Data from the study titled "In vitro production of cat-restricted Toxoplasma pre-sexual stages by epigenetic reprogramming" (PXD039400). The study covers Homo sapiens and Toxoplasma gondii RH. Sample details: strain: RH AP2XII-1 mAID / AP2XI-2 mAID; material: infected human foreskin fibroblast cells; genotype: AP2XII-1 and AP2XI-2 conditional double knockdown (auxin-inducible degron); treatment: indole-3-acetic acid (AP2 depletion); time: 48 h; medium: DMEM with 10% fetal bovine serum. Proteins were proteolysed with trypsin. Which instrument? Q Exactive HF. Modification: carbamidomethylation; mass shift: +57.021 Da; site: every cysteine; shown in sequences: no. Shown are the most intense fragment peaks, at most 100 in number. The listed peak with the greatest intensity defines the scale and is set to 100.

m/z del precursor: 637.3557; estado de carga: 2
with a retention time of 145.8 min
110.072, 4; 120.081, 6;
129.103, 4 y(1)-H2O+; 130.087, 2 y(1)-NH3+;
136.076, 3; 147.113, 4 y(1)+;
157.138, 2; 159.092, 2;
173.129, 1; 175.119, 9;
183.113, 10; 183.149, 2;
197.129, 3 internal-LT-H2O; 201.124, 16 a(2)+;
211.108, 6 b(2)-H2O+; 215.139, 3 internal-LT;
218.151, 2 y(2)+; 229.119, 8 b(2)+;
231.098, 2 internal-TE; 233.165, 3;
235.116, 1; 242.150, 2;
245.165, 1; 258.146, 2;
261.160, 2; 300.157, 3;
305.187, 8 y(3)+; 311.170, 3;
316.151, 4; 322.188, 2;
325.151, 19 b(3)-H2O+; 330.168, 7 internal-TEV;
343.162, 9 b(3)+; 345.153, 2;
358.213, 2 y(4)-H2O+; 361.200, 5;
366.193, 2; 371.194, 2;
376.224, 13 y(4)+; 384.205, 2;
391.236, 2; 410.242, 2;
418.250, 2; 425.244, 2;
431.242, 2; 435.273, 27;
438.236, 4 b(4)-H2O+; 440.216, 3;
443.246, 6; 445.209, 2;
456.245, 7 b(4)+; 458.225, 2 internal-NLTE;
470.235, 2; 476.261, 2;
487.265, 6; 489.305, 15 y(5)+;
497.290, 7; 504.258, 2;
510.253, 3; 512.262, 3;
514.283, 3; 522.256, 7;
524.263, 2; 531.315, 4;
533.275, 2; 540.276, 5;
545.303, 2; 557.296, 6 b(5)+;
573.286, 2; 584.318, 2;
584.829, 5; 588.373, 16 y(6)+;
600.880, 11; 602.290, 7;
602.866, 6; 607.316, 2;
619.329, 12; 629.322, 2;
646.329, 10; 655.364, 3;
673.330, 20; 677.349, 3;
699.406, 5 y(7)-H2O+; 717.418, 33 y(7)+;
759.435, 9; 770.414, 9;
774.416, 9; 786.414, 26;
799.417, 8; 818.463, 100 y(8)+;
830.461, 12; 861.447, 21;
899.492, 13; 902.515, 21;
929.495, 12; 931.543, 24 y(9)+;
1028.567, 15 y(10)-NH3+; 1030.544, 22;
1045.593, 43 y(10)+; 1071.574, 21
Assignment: EVNLTEVIASAK, probability 0.99
Modified residues: none
Calculated mass: 1272.6925 Da
Error: +3.4 ppm
Cleavages seen: 10 of 11
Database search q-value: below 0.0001
Observed mass: 1272.697 Da
Stretches of unproven order: E1-V2
Looks chimeric with: AAVEAALDALAEK [z=2] - b(3)+ = 242.150; b(4)+ = 371.194; y(5)+ = 531.315; y(8)+ = 830.461; y(10)+ = 1030.544